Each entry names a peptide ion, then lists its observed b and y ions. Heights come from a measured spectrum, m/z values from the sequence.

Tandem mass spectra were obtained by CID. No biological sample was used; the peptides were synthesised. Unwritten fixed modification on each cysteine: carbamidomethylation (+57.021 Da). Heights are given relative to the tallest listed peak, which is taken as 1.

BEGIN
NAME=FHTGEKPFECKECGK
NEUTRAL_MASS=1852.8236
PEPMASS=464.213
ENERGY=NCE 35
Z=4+
m/e	relative abundance	Ion
204.134	0.02	y2
285.135	0.50	b2
286.627	0.08	b5^2
311.155	0.01	y5^2
350.674	0.02	b6^2
364.165	0.06	y3
386.182	0.75	b3
391.170	0.70	y6^2
399.201	0.02	b7^2
428.202	0.16	y10^3
443.204	0.02	b4
454.548	0.02	b11^3
455.691	0.53	y7^2
490.223	0.18	y12^3
493.208	0.10	y4
497.563	0.02	b12^3
523.906	1.00	y13^3
529.226	0.15	y8^2
537.256	0.14	b9^2
569.592	0.28	y14^3
572.246	0.10	b5
577.752	0.82	y9^2
617.271	0.04	b10^2
621.302	0.03	y5
641.800	0.05	y10^2
700.341	0.06	b6
706.321	0.01	y11^2
734.832	0.02	y12^2
781.333	0.03	y6
785.355	0.01	y13^2
910.376	0.02	y7
END

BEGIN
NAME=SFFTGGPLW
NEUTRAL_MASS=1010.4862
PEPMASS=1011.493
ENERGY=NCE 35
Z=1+
m/e	relative abundance	Ion
318.181	0.03	y2
415.234	0.66	y3
472.255	0.41	y4
483.224	0.03	b4
529.277	0.33	y5
597.267	0.10	b6
630.325	0.59	y6
694.320	0.03	b7
777.393	0.74	y7
807.404	1.00	b8
END

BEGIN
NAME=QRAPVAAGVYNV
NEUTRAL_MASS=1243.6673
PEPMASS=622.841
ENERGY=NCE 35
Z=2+
m/e	relative abundance	Ion
232.129	0.09	y2
285.167	0.03	b2
356.204	0.05	b3
376.214	0.06	b8^2
395.193	0.29	y3
425.748	0.28	b9^2
453.257	0.01	b4
494.261	0.03	y4
507.280	0.27	b10^2
551.282	0.13	y5
552.325	0.29	b5
558.812	0.03	y11^2
564.301	1.00	b11^2
693.357	0.17	y7
694.399	0.36	b7
751.421	0.12	b8
850.489	0.85	b9
889.478	0.06	y9
960.515	0.04	y10
1013.553	0.35	b10
END

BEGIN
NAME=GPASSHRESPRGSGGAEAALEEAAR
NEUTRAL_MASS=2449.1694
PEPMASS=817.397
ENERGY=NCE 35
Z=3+
m/e	relative abundance	Ion
313.151	0.02	b4
317.193	0.21	y3
400.183	0.01	b5
446.236	0.31	y4
455.212	0.02	b9^2
480.243	0.01	y9^2
503.739	0.01	b10^2
537.242	0.04	b6
544.273	0.05	y11^2
572.783	0.06	y12^2
575.278	0.11	y5
581.789	0.12	b11^2
610.300	0.02	b12^2
616.299	0.02	y13^2
644.810	0.04	y14^2
653.816	0.04	b13^2
682.327	0.05	b14^2
688.362	0.19	y6
693.343	0.15	b7
710.837	0.06	b15^2
722.861	0.08	y15^2
746.356	0.21	b16^2
759.400	0.25	y7
771.387	0.27	y16^2
810.877	0.05	b17^2
822.385	0.15	b8
830.437	0.44	y8
846.396	0.19	b18^2
879.424	0.35	y18^2
881.914	0.36	b19^2
909.417	0.13	b9
938.456	0.19	b20^2
957.475	0.04	y19^2
959.479	0.17	y9
1002.978	1.00	b21^2
1006.470	0.02	b10
1026.004	0.04	y20^2
1030.516	0.12	y10
1067.499	0.50	b22^2
1069.520	0.03	y21^2
1087.538	0.12	y11
1103.018	0.31	b23^2
1113.036	0.03	y22^2
1138.536	0.50	b24^2
1144.559	0.14	y12
1148.555	0.06	y23^2
1162.571	0.27	b11
1231.591	0.07	y13
1288.613	0.34	y14
END

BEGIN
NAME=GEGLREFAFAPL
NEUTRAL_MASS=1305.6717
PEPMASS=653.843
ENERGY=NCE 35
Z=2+
m/e	relative abundance	Ion
229.155	0.36	y2
300.192	0.13	y3
447.260	0.02	y4
504.251	0.02	b9^2
513.278	0.02	b5
518.297	0.04	y5
532.300	0.02	y9^2
539.769	0.07	b10^2
560.811	0.01	y10^2
588.296	0.15	b11^2
625.332	0.14	y11^2
642.321	0.02	b6
789.389	0.05	b7
860.426	0.08	b8
950.509	0.02	y8
1007.495	0.32	b9
1078.532	1.00	b10
END

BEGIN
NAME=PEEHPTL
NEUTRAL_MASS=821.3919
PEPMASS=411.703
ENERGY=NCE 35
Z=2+
m/e	relative abundance	Ion
132.102	0.03	y1
227.103	0.09	b2
233.150	0.07	y2
295.632	0.02	b5^2
330.202	0.77	y3
346.156	1.00	b6^2
356.145	0.04	b3
363.177	0.02	y6^2
467.261	0.02	y4
493.204	0.69	b4
590.257	0.04	b5
596.304	0.11	y5
691.305	0.05	b6
725.346	0.06	y6
END

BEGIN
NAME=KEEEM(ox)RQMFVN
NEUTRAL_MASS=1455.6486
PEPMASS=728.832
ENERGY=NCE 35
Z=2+
m/e	relative abundance	Ion
258.145	0.04	b2
379.198	0.02	y3
387.187	0.03	b3
471.220	0.03	y7^2
474.216	0.01	b7^2
510.238	0.02	y4
516.230	0.06	b4
535.742	0.02	y8^2
539.736	0.08	b8^2
600.263	0.09	y9^2
613.271	0.29	b9^2
638.297	0.03	y5
663.265	1.00	b5
664.784	0.13	y10^2
794.398	0.02	y6
819.367	0.03	b6
941.433	0.08	y7
947.425	0.03	b7
1070.476	0.05	y8
1078.466	0.06	b8
1199.518	0.06	y9
1225.534	0.03	b9
1324.602	0.01	b10
1328.561	0.25	y10
END

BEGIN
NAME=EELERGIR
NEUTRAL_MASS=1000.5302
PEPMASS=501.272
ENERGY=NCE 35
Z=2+
m/e	relative abundance	Ion
175.119	0.24	y1
251.166	0.48	y4^2
259.092	0.07	b2
288.203	0.03	y2
315.688	0.02	y5^2
345.224	0.35	y3
372.177	1.00	b3
414.217	0.02	b7^2
436.751	0.80	y7^2
630.368	0.02	y5
657.320	0.05	b5
714.342	0.04	b6
743.452	0.02	y6
827.426	0.25	b7
END

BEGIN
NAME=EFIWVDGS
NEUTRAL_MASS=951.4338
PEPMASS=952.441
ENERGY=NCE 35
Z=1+
m/e	relative abundance	Ion
277.118	0.02	b2
377.167	0.02	y4
390.202	0.11	b3
563.246	0.46	y5
576.282	0.35	b4
675.350	1.00	b5
676.330	0.19	y6
790.377	0.60	b6
823.398	0.06	y7
847.398	0.46	b7
END

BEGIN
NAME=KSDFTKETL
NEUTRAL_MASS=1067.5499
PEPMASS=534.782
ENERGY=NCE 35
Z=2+
m/e	relative abundance	Ion
216.134	0.06	b2
233.150	0.23	y2
245.647	0.03	y4^2
296.171	0.03	y5^2
331.161	0.18	b3
362.192	0.02	y3
418.711	0.05	b7^2
427.219	0.02	y7^2
469.235	1.00	b8^2
470.735	0.04	y8^2
478.230	0.58	b4
490.287	0.14	y4
579.277	0.13	b5
591.335	0.13	y5
707.372	0.23	b6
738.403	0.28	y6
836.415	0.25	b7
853.430	0.20	y7
937.463	0.03	b8
940.462	0.68	y8
END

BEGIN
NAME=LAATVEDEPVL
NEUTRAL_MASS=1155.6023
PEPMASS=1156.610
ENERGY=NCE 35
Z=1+
m/e	relative abundance	Ion
456.282	0.04	b5
457.266	0.04	y4
585.324	0.08	b6
700.351	0.23	b7
701.335	0.10	y6
800.404	0.10	y7
829.394	0.96	b8
901.451	0.08	y8
926.447	0.17	b9
972.488	0.10	y9
1025.515	1.00	b10
1043.526	0.02	y10
END